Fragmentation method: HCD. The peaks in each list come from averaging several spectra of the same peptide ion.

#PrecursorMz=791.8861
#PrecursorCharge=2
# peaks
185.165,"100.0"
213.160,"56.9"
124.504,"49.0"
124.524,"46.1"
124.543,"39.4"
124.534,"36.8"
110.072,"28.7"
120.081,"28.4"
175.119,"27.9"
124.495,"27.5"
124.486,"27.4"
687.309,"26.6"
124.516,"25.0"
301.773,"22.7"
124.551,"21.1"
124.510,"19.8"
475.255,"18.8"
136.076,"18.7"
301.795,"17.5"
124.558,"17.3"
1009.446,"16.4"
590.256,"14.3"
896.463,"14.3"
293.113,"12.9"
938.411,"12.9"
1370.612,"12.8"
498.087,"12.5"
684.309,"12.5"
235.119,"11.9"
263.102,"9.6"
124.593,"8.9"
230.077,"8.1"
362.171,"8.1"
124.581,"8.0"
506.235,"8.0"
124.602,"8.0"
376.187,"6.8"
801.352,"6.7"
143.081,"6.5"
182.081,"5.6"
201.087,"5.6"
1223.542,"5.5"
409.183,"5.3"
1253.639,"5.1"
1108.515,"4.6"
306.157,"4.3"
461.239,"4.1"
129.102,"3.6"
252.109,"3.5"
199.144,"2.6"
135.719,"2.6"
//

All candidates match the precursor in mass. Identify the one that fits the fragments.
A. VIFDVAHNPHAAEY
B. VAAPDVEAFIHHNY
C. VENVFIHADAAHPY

Answer: A
Number of matched b and y ions: 12 for A, 1 for B and 1 for C.

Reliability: 99%
What each peak is: imm. H (110.072) | imm. F (120.081) | imm. Y (136.076) | int AA (143.081) | y1 (182.081) | a2 (185.165) | int AE (201.087) | b2 (213.160) | int PH (235.119) | int HN (252.109) | int FD (263.102) | y2-H2O (293.113) | int PHA (306.157) | int FDV (362.171) | int IFD (376.187) | int HAAE (409.183) | b4 (475.255) | int PHAAE (506.235) | y5 (590.256) | y6 (687.309) | y7 (801.352) | b8 (896.463) | y8 (938.411) | y9 (1009.446) | y10 (1108.515) | y11 (1223.542) | y12 (1370.612)